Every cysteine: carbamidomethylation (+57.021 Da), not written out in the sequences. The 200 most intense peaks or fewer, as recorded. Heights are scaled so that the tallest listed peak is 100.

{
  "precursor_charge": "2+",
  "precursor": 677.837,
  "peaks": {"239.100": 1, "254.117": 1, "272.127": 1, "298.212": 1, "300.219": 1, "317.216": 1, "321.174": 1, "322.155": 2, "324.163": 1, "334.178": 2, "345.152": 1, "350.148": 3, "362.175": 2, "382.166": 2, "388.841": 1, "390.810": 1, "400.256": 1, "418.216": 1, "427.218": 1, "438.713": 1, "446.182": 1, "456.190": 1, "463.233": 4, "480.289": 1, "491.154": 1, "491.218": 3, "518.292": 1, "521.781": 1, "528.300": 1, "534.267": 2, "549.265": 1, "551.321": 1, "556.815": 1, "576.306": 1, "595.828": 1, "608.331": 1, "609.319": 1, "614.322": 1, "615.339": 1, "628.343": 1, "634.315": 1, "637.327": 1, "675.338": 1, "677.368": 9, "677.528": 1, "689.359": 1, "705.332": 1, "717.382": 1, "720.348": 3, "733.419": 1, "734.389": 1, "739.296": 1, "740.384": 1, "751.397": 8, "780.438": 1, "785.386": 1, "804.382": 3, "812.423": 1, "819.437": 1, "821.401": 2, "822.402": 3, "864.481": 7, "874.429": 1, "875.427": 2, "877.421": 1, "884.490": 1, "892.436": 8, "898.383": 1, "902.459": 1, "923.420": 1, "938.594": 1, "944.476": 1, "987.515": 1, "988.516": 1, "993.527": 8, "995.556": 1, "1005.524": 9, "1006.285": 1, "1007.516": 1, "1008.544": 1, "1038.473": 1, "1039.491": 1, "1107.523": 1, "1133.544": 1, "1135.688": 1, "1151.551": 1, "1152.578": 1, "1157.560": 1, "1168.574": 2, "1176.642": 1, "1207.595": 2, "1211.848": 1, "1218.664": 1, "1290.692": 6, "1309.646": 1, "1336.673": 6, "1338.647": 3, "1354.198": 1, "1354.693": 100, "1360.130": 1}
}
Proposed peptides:
  WYLATSDK(hib)ER (85%)
Chemical formula: C61H91N15O20; Calculated mass: 1353.6565 Da; Explained intensity: 17%; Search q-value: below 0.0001; Source protein: AP-1 complex subunit sigma-1A (Ap1s1, P61967); Location: 19-28; Protein's organism: Mus musculus; Measured neutral mass: 1353.659 Da
Ion assignments:
ion	m/z
y8	1005.524
y7	892.436
b3	463.233
y5	720.348
y6-NH3	804.382
b2	350.148
a2	322.155
b4	534.267
y9	1168.574
y7-NH3	875.427
y6	821.401
y8-H2O iso1	988.516
y8-H2O	987.515
y3	518.292
y9-NH3	1151.551
y7-H2O	874.429

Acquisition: In terms of species, the sample is from Mus musculus. Proteins were subjected to digestion with trypsin. The instrument was timsTOF Pro. Fragment peaks have been charge-reduced to 1+ wherever their charge could be determined.